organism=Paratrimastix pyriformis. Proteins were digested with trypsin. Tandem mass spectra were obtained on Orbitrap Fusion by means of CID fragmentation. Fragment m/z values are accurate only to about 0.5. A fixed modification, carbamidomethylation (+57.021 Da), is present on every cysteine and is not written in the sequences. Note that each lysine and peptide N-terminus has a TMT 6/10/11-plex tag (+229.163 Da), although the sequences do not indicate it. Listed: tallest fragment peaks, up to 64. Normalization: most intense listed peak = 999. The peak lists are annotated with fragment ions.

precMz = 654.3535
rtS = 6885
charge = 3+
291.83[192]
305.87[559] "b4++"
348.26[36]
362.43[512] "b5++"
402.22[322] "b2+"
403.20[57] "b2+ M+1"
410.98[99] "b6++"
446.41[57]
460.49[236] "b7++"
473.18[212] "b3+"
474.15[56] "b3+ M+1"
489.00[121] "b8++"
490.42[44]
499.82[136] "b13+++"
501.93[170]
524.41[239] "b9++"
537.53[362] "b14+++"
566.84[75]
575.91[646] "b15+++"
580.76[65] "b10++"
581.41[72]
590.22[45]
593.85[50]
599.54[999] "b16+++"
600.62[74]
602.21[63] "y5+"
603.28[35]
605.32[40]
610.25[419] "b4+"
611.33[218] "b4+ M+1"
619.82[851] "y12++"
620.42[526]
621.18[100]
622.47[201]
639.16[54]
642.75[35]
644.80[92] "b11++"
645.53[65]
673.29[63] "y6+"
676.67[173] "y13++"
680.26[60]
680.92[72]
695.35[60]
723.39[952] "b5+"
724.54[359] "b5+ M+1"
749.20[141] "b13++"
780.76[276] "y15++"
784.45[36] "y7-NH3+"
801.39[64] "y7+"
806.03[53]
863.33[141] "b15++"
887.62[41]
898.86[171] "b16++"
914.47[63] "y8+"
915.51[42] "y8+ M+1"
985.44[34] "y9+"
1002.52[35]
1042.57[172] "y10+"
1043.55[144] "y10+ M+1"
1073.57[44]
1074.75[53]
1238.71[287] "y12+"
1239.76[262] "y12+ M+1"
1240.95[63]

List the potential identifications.
GDAHLPVGALQAHLDAF, 0.99

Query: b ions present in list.
b2, b3, b4, b5, b6, b7, b8, b9, b10, b11, b13, b14, b15 and b16.

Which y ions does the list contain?
y5, y6, y7, y8, y9, y10, y12, y13 and y15.

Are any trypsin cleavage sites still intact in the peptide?
It has none.

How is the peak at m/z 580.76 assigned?
The peak at m/z 580.76 belongs to b10++, i.e. the first 10 residues (GDAHLPVGAL), charge 2+.